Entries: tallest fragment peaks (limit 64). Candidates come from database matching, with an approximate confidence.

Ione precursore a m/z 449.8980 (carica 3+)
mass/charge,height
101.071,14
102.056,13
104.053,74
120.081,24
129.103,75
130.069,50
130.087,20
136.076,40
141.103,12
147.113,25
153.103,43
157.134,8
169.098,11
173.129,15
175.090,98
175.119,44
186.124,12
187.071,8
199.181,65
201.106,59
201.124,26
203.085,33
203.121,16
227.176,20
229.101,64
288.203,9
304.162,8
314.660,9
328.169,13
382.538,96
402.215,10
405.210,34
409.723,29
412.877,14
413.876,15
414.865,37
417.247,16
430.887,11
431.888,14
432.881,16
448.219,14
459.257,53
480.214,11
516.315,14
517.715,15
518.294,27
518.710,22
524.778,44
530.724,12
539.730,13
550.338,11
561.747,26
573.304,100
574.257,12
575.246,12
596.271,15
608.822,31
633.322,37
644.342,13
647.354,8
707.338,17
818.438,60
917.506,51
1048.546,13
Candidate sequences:
#1 MAPMVGKDITER (99%)
Mods: none | Molecular formula: C56H98N16O18S2 | Error: +2.6 ppm | Share of listed intensity explained: 55% | Source protein: Serine/threonine-protein phosphatase 4 regulatory subunit 1 (PPP4R1, Q8TF05) | Residues the ladder does not order: G6-K7
Peaks accounted for: {"y1": 175.119, "y2": 304.162, "y3": 405.210, "y4": 518.294, "y5": 633.322, "y7": 818.438, "y7++": 409.723, "y8": 917.506, "y8++": 459.257, "y9": 1048.546, "y9++": 524.778, "y10++": 573.304, "y10+++": 382.538, "y11++": 608.822, "b2": 203.085, "a2": 175.090, "int AP-CO": 141.103, "int AP": 169.098, "int GK": 186.124, "int PM-CO": 201.106, "int PM": 229.101, "int PMV": 328.169, "imm(E)": 102.056, "imm(M)": 104.053}

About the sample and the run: The sample analysed here came from Homo sapiens. Experimental condition: strain: K562; material: cytoplasmic fraction; extract: total protein; method: nanoLC-MS/MS Q Exactive Plus, data-dependent. Cleavage enzyme: trypsin. Dissociation method: HCD.